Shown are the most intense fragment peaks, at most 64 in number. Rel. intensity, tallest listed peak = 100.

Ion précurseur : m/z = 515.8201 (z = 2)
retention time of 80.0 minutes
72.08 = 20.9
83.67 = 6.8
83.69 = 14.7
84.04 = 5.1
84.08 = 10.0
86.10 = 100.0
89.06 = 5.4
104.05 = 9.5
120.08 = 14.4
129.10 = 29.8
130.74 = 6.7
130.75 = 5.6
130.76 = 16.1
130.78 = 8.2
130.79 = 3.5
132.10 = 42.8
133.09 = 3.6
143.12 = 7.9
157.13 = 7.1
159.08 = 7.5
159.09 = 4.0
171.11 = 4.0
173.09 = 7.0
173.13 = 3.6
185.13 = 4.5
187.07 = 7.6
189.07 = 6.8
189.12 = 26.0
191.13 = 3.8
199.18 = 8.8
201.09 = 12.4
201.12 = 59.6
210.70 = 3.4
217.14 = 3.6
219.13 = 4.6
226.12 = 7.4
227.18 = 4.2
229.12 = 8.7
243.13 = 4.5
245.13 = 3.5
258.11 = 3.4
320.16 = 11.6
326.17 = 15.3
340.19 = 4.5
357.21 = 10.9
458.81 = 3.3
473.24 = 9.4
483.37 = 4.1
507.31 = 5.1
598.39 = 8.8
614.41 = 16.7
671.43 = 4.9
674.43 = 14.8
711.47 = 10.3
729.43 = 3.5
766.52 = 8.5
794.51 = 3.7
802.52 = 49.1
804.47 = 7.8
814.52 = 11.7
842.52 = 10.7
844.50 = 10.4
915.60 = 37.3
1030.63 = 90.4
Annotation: {"132.10": "y1", "189.12": "y2", "320.16": "y3", "674.43": "y6", "802.52": "y7", "915.60": "y8", "229.12": "b2", "357.21": "b3", "598.39": "b5", "711.47": "b6", "842.52": "b7", "171.11": "y2-H2O", "340.19": "b3-NH3", "201.12": "a2", "814.52": "a7", "507.31": "precursor-NH3++", "1030.63": "precursor", "189.07": "int MG", "199.18": "int II-CO", "217.14": "int IM-CO", "227.18": "int II", "245.13": "int IM", "483.37": "int IKKI", "84.08": "K-NH3 immonium", "86.10": "L/I immonium", "104.05": "M immonium"}
Top candidate: DIKKIIMGL - 0.95
Formula: C47H87N11O12S
Precursor error: +0.0 ppm
Matched intensity: 64%
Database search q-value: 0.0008
Source protein: Nuclear cap-binding protein subunit 2 (NCBP2, P52298)
Organism: Homo sapiens

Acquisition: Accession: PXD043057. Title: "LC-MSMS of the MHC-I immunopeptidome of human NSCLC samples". The specimen is from Homo sapiens. Digestion protocol: none (no protease). Measurements were performed with orbitrap as the instrument.